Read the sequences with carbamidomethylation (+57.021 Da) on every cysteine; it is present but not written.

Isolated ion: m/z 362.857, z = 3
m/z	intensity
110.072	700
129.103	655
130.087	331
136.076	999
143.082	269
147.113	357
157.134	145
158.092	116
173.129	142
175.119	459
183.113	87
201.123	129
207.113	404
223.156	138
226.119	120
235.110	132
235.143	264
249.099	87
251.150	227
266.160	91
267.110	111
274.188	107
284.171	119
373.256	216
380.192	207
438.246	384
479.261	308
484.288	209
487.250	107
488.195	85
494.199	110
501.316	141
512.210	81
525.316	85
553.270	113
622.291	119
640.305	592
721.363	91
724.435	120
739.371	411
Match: IAYVSDGPHK - 99%
Modifications: none
Molecular formula: C49H75N13O15
Theoretical neutral mass: 1085.5506 Da
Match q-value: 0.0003
Protein: Large ribosomal subunit protein eL14 (LOC409290, A0A7M7GQD8)
Residues: 12-21
Organism: Apis mellifera
Precursor neutral mass: 1085.549 Da
Assignments: 110.072 [H immonium], 129.103 [y1-H2O+], 130.087 [y1-NH3+], 136.076 [Y immonium], 147.113 [y1+], 157.134 [a2+], 207.113 [internal AY-CO], 235.110 [internal AY], 266.160 [y2-H2O+], 284.171 [y2+], 438.246 [y4+], 553.270 [y5+], 622.291 [y6-H2O+], 640.305 [y6+], 721.363 [y7-H2O+], 739.371 [y7+]

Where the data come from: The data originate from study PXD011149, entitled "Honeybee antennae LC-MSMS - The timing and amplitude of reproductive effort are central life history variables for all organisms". This sample is of Apis mellifera origin. Nurse bee antennae homogenized in liquid nitrogen, urea/thiourea/CHAPS lysis, trypsin digestion, high pH reversed-phase fractionation into 7 fractions; nano-LC-MS/MS on Q Exactive HF with EASY-nLC 1200; label-free quantification in PEAKS. Protein cleavage by trypsin.